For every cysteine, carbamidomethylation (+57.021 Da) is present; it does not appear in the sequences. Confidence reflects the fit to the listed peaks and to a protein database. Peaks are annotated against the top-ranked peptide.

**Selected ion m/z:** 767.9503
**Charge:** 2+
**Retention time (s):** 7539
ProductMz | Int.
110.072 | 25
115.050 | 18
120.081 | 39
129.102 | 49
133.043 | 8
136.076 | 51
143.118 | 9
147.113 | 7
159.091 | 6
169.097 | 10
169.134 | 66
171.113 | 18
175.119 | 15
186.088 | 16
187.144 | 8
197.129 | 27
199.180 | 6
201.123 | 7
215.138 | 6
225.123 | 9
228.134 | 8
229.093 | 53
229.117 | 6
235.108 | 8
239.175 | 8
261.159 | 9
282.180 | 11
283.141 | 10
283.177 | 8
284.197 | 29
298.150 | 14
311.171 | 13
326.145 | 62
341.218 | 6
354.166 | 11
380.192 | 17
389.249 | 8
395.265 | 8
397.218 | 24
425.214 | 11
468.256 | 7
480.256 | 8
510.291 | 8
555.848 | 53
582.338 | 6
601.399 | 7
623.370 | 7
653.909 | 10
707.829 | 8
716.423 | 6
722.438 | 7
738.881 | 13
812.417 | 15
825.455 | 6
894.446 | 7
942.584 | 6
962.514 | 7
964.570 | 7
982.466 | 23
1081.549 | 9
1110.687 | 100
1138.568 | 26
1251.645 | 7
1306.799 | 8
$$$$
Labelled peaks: b1+ = 115.050 | y1-H2O+ = 129.102 | y1+ = 147.113 | b2+ = 229.093 | internal-PAL = 282.180 | a3+ = 298.150 | internal-NPV = 311.171 | b3+ = 326.145 | y3+ = 389.249 | internal-PALL = 395.265 | a4+ = 397.218 | b4+ = 425.214 | internal-PALLD = 510.291 | y10++ = 555.848 | y5+ = 601.399 | internal-PALLDL = 623.370 | y12++ = 653.909 | y6+ = 716.423 | y8+ = 942.584 | y10+ = 1110.687 | y12+ = 1306.799
Candidates:
1. (carb)-ANPVPALLDLVNKK | fairly confident, 85%
2. anything else | doubtful, 15%
Mods: carbamylation on the N-terminus; Error: -1.2 ppm; Backbone bonds with an ion: 9 of 13; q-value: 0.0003; Protein match: Orn/DAP/Arg decarboxylase 2 N-terminal domain-containing protein (NEMVEDRAFT_v1g237274, A7SHW6); Location: 67-80; Species: Nematostella vectensis; Order taken from the database: P5-A6, L10-V11, N12-K13

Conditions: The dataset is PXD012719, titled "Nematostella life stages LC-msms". Organism(s): Nematostella vectensis. Enzyme used for proteolysis: trypsin. MS instrument: Q Exactive | fragmentation: HCD.